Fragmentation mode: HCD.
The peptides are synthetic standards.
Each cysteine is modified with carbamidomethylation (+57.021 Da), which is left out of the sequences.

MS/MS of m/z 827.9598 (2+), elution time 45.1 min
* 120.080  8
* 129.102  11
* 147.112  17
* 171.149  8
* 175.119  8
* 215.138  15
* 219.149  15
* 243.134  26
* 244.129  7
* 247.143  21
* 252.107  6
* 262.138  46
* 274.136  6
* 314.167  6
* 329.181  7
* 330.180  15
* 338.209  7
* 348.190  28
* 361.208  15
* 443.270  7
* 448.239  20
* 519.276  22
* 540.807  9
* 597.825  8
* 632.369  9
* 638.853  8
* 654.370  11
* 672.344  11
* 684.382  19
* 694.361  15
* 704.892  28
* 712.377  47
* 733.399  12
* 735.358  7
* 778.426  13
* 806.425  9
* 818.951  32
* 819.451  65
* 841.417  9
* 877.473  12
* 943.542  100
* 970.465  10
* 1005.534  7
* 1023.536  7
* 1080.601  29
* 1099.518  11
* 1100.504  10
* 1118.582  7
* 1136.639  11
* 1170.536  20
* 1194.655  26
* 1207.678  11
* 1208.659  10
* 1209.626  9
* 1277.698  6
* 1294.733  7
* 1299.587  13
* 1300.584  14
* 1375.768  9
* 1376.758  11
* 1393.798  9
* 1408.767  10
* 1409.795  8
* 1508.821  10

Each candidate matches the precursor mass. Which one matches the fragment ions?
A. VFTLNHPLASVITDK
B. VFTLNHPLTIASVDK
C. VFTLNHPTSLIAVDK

B
The counts of b and y ions that match are 17 for A, 24 for B and 18 for C.

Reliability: firm
Peak annotations: 120.080 = imm. F; 129.102 = y1-H2O+; 147.112 = y1+; 215.138 = internal TL; 219.149 = a2+; 244.129 = y2-H2O+; 247.143 = b2+; 252.107 = internal NH; 262.138 = y2+; 329.181 = internal TLN; 330.180 = b3-H2O+; 348.190 = b3+; 361.208 = y3+; 443.270 = b4-H2O+; 448.239 = y4+; 519.276 = y5+; 540.807 = y10++; 597.825 = y11++; 632.369 = y6+; 638.853 = b12-H2O++; 654.370 = y12++; 684.382 = a6+; 694.361 = b6-H2O+; 704.892 = y13++; 712.377 = b6+; 733.399 = y7+; 778.426 = y14++; 818.951 = parent-H2O++; 819.451 = parent-NH3++; 943.542 = y9+; 1005.534 = b9-H2O+; 1080.601 = y10+; 1136.639 = b10+; 1194.655 = y11+; 1207.678 = b11+; 1277.698 = b12-NH3+; 1294.733 = b12+; 1375.768 = b13-H2O+; 1376.758 = b13-NH3+; 1393.798 = b13+; 1408.767 = y13+; 1508.821 = b14+